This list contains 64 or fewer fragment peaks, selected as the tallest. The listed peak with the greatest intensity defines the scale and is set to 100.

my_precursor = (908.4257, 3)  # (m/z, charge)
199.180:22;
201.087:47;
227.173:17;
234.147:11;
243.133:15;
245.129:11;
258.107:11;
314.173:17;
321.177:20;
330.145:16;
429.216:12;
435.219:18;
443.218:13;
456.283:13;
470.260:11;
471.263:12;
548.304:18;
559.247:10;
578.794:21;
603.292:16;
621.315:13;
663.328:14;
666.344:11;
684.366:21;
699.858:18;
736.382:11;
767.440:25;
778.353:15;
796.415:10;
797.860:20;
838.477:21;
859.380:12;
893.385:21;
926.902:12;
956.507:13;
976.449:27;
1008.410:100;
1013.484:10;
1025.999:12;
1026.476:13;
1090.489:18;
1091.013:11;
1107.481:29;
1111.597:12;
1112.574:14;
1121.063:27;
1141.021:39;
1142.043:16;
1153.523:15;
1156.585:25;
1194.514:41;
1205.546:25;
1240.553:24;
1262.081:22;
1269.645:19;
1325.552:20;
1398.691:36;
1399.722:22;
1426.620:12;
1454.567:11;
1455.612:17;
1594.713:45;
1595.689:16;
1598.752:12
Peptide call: AELETEVVREIEMSVDDDDINSSK
Posterior probability: 99%
Calculated monoisotopic mass: 2722.2491 Da
Precursor error: +2.3 ppm
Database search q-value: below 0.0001
Neutral mass: 2722.255 Da
Stretches of unproven order: A1-E2, R9-E10, S23-K24
Peak annotations:
- b_2, 201.087
- y_2, 234.147
- int(EL), 243.133
- b_3, 314.173
- y_3, 321.177
- y_4, 435.219
- b_4, 443.218
- y_5, 548.304
- b_10 2+, 578.794
- y_6, 663.328
- b_12 2+, 699.858
- y_7, 778.353
- y_8, 893.385
- y_16 2+, 926.902
- y_17 2+, 976.449
- y_9, 1008.410
- y_18 2+, 1025.999
- y_19 2+, 1090.489
- y_10, 1107.481
- y_20 2+, 1141.021
- b_10, 1156.585
- y_11, 1194.514
- y_21 2+, 1205.546
- y_22 2+, 1262.081
- b_11, 1269.645
- y_12, 1325.552
- b_12, 1398.691
- y_13, 1454.567
- b_14-H2O, 1598.752

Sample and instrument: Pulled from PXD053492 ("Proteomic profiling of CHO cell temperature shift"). Origin (species): Cricetulus griseus. Conditions of this sample: strain: CHO-K1 (monoclonal antibody producing); material: cells; medium: SFM-II; treatment: 37 °C (no shift). The peptides result from digestion with trypsin. Spectra from Orbitrap Eclipse, fragmentation method HCD.